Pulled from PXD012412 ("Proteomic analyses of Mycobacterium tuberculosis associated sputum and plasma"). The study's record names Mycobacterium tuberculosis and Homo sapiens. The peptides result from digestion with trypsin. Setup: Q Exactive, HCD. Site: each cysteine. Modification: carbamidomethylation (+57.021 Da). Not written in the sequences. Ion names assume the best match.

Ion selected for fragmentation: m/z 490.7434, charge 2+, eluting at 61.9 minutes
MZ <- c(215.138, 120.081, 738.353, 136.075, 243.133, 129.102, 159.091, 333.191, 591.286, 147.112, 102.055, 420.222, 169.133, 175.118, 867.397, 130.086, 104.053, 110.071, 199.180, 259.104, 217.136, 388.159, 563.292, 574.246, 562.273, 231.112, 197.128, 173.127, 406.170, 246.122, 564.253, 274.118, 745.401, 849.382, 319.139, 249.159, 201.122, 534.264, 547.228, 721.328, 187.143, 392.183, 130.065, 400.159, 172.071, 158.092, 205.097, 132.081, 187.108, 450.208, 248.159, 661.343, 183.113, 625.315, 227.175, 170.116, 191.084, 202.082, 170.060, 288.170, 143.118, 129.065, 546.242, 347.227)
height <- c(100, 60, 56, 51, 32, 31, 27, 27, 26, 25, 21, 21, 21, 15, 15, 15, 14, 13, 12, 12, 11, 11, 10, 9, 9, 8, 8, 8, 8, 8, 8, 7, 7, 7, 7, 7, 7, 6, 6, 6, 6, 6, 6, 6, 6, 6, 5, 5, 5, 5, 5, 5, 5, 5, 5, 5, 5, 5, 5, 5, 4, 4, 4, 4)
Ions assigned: 147.112 -> y(1), 333.191 -> y(2), 420.222 -> y(3), 534.264 -> y(4), 591.286 -> y(5), 738.353 -> y(6), 867.397 -> y(7), 243.133 -> b(2), 129.102 -> y(1)-18, 130.086 -> y(1)-17, 721.328 -> y(6)-17, 849.382 -> y(7)-18, 215.138 -> a(2), 172.071 -> internal-GN, 202.082 -> internal-NS, 205.097 -> internal-FG, 246.122 -> internal-SW-28, 259.104 -> internal-GNS, 274.118 -> internal-SW, 319.139 -> internal-FGN, 388.159 -> internal-NSW, 406.170 -> internal-FGNS, 102.055 -> immonium E, 120.081 -> immonium F, 159.091 -> immonium W
Peptide candidates:
1) LEFGNSWK - near certain
Modified residues: none; Calculated mass: 979.4763 Da; Precursor error: -4.2 ppm; Intensity explained: 62%; Bond coverage: 7 of 7; Precursor neutral mass: 979.472 Da